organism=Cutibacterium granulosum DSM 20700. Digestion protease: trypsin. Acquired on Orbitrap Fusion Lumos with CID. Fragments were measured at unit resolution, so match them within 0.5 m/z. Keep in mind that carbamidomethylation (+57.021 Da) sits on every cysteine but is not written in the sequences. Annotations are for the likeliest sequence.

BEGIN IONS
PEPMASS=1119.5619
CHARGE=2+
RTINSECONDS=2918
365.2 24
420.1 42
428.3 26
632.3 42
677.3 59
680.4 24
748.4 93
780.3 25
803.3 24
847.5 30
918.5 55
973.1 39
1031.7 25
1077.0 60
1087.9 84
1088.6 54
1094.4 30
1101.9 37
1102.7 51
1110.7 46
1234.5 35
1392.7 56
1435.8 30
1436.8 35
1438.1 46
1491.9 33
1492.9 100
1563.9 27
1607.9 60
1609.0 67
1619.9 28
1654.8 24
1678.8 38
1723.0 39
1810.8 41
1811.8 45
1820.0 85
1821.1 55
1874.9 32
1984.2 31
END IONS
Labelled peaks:
* 677.3 = y8
* 748.4 = y9
* 847.5 = y10 or b7
* 918.5 = y11
* 1031.7 = y12
* 1110.7 = precursor-H2O^2
* 1492.9 = y16
* 1607.9 = y17
* 1609.0 = y17 M+1
* 1820.0 = b18
* 1821.1 = b18 M+1
Putative IDs:
  KQYPNDTFVNLAVAGGSGSNAK - 0.90
Modified residues: none
Formula: C97H152N28O33
Explained intensity: 38%
Protein match: Probable sugar-binding periplasmic protein (H641_05700, U1EXT0)
Protein positions: 73-94
Neutral mass: 2237.109 Da